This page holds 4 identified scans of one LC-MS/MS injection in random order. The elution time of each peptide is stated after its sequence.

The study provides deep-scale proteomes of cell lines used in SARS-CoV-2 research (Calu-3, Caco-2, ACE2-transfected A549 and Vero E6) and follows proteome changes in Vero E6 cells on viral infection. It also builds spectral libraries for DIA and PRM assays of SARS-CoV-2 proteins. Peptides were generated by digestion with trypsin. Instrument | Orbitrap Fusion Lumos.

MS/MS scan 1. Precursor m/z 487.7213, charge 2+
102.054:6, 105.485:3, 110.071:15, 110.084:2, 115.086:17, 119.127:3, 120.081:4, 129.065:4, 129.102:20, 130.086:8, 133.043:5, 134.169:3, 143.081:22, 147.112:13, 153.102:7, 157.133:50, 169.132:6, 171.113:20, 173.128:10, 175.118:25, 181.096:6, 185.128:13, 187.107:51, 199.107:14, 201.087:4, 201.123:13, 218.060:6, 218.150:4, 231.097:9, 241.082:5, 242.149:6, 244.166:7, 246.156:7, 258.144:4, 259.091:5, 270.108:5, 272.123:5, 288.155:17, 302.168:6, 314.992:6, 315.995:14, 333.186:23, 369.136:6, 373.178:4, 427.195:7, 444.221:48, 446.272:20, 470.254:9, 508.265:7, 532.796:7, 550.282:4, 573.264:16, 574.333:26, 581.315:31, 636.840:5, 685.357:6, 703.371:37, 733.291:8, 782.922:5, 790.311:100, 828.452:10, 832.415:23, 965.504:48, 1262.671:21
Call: ALGC[Carbamidomethyl]EPGDR
Confidence: firm, 99%
Explained peaks: Imm-E at 102.05; Imm-C(cam) at 133.04; a2 at 157.13; y1 at 175.12; b2 at 185.13; b3 at 242.15; int PGD at 270.11; y4-NH3 at 427.20; y4 at 444.22; y5 at 573.26; y6 at 733.29; y7 at 790.31
Recorded at 4.3 min

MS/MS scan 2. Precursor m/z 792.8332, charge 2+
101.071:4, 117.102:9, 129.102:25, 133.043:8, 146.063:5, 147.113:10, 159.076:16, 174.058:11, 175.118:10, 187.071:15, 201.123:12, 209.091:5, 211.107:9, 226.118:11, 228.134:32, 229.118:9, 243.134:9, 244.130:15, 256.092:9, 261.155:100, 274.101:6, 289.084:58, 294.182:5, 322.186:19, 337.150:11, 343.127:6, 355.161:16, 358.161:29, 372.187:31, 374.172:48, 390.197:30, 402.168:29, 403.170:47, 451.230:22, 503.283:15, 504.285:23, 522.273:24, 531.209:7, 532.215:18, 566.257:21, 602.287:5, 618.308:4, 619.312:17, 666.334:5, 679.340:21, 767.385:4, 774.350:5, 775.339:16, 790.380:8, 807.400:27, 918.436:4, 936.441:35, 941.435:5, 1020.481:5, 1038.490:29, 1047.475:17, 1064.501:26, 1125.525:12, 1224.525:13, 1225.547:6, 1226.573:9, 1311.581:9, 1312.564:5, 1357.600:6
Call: DASSC[Carbamidomethyl]QEQLDEFR
Confidence: firm, 99%
Explained peaks: Imm-Q at 101.07; Imm-C(cam) at 133.04; a2 at 159.08; y1 at 175.12; b2 at 187.07; b3-H2O at 256.09; b3 at 274.10; y2 at 322.19; b4-H2O at 343.13; int LDE at 358.16; y3 at 451.23; y4 at 566.26; y5 at 679.34; y6-NH3 at 790.38; y6 at 807.40; y7-H2O at 918.44; y7 at 936.44; y8-NH3 at 1047.48; y8 at 1064.50; y9 at 1224.53
Recorded at 9.1 min

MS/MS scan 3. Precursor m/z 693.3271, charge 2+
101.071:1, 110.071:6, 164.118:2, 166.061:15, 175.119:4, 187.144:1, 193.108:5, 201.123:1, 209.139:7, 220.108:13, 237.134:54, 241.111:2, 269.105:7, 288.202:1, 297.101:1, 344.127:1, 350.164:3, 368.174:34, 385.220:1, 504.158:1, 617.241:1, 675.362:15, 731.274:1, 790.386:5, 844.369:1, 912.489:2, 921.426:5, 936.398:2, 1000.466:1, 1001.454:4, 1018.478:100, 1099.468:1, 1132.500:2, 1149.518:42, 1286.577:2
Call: VHMPMDC[Carbamidomethyl]INIR
Confidence: firm, 99%
Explained peaks: Imm-H at 110.07; y1 at 175.12; a2 at 209.14; b2 at 237.13; int HM-CO at 241.11; int HM at 269.11; y2 at 288.20; int PMD at 344.13; b3-H2O at 350.16; b3 at 368.17; y3-NH3 at 385.22; int PMDC[Carbamidomethyl] at 504.16; int PMDC[Carbamidomethyl]I at 617.24; y5 at 675.36; y6 at 790.39; y7 at 921.43; y8-H2O at 1000.47; y8-NH3 at 1001.45; y8 at 1018.48; y9-NH3 at 1132.50; y9 at 1149.52; y10 at 1286.58
Recorded at 9.7 min

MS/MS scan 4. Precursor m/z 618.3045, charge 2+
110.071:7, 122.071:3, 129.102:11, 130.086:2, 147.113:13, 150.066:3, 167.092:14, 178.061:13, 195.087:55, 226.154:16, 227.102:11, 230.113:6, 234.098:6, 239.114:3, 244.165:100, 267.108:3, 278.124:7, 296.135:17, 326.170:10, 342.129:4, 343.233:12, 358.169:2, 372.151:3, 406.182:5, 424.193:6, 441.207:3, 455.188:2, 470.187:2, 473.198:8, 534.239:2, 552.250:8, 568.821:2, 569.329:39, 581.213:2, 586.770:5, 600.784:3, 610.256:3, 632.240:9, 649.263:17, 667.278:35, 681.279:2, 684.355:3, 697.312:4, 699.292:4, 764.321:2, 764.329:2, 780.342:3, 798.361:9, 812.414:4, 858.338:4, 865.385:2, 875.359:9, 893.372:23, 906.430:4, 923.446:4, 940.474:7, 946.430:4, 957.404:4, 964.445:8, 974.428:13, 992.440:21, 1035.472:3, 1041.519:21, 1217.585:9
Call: GHTQQDPEVPK
Confidence: firm, 99%
Explained peaks: Imm-H at 110.07; y1-H2O at 129.10; y1-NH3 at 130.09; y1 at 147.11; a2 at 167.09; b2 at 195.09; y2-H2O at 226.15; int PE at 227.10; int TQ at 230.11; int HT at 239.11; y2 at 244.17; b3-H2O at 278.12; b3 at 296.14; int PEV at 326.17; int DPE at 342.13; y3 at 343.23; int TQQ at 358.17; int QQD at 372.15; b4-H2O at 406.18; b4 at 424.19; int QDPE at 470.19; int TQQD at 473.20; b5-H2O at 534.24; b5 at 552.25; y5 at 569.33; b6-H2O at 649.26; b6 at 667.28; y6 at 684.36; b7 at 764.33; y7 at 812.41; b8-H2O at 875.36; b8 at 893.37; y8-NH3 at 923.45; y8 at 940.47; a9 at 964.45; b9-H2O at 974.43; b9 at 992.44; y9 at 1041.52
Recorded at 3.6 min